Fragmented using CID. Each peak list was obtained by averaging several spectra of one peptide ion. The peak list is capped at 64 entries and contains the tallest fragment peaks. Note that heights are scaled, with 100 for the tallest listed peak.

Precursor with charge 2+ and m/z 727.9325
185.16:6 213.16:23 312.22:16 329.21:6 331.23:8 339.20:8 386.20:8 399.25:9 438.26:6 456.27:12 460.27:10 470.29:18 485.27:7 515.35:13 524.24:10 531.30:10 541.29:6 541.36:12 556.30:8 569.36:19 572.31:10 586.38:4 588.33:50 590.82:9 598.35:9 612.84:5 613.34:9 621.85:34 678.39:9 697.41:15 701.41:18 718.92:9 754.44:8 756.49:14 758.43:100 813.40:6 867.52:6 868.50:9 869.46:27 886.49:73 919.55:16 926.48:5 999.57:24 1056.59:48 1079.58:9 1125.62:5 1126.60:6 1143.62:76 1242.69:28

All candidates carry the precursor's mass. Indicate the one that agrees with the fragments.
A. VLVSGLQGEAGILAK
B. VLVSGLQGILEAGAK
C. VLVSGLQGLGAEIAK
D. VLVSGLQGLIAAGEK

It is C, VLVSGLQGLGAEIAK. Matches among the b and y ions: 18 for A, 19 for B, 22 for C and 19 for D.

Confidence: 0.99
Matched peaks: 185.16: a2+, 213.16: b2+, 312.22: b3+, 331.23: y3+, 386.20: internal-SGLQ, 399.25: b4+, 438.26: b5-H2O+, 456.27: b5+, 460.27: y4+, 531.30: y5+, 541.36: a6+, 569.36: b6+, 572.31: y12++, 588.33: y6+, 612.84: y13-H2O++, 613.34: y13-NH3++, 621.85: y13++, 678.39: y14++, 697.41: b7+, 701.41: y7+, 718.92: precursor-H2O++, 754.44: b8+, 758.43: y8+, 867.52: b9+, 869.46: y9-NH3+, 886.49: y9+, 999.57: y10+, 1056.59: y11+, 1125.62: y12-H2O+, 1126.60: y12-NH3+, 1143.62: y12+, 1242.69: y13+